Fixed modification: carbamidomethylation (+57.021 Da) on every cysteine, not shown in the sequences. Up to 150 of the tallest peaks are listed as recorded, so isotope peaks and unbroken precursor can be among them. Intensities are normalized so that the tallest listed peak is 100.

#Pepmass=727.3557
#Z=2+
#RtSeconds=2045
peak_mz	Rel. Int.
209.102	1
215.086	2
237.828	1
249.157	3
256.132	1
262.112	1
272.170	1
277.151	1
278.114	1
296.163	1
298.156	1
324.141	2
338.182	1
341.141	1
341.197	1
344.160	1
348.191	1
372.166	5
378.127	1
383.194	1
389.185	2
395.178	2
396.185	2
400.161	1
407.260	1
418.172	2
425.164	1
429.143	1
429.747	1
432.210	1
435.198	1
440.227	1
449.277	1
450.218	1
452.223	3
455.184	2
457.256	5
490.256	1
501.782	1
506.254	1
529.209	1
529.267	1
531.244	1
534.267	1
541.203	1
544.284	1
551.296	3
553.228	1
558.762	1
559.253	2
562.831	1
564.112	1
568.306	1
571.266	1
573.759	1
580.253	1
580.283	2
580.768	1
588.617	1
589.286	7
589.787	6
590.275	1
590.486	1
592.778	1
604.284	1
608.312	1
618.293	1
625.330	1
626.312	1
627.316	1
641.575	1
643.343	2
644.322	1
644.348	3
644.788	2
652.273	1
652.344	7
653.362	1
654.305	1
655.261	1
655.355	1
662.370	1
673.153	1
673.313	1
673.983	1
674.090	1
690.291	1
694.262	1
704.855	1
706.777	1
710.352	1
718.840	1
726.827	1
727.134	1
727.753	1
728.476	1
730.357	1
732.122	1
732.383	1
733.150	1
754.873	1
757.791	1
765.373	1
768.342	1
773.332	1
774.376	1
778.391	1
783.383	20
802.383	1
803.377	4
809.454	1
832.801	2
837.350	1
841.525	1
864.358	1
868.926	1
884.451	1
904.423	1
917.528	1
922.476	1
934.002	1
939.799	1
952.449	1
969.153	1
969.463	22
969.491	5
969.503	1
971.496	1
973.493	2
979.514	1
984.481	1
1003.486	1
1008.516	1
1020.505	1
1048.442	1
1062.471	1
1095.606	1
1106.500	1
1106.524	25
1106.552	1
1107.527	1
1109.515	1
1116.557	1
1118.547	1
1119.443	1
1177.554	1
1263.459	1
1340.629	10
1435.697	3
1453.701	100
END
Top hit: LYAHWMTVNYR
Est. probability: 0.99
Modifications: none
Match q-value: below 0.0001
Organism: Caulobacter vibrioides
Stretches of unproven order: Y10-R11
Fragment matches: 338.18 -> y2, 452.22 -> y3, 551.30 -> y4, 652.34 -> y5, 783.38 -> y6, 969.46 -> y7, 1106.52 -> y8, 1177.55 -> y9, 589.29 -> y9^2, 1340.63 -> y10, 348.19 -> b3, 802.38 -> b6, 435.20 -> y3-NH3, 534.27 -> y4-NH3, 765.37 -> y6-H2O, 383.19 -> y6-H2O^2, 580.28 -> y9-H2O^2, 580.77 -> y9-NH3^2, 984.48 -> b8-H2O, 249.16 -> a2, 774.38 -> a6, 718.84 -> prec-NH3^2, 1453.70 -> prec, 372.17 -> int(YAH), 455.18 -> int(HWM), 589.79 -> y9^2 13C, 1107.53 -> y8 13C

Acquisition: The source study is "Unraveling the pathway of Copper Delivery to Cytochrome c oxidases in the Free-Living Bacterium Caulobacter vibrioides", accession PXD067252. Source organism: Caulobacter vibrioides NA1000. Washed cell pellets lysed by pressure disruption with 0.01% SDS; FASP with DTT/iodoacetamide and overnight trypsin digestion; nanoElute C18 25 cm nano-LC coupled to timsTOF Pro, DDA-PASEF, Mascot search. The sample: strain: NA1000; material: whole cells. Proteolysis: trypsin. Note that the instrument was timsTOF Pro.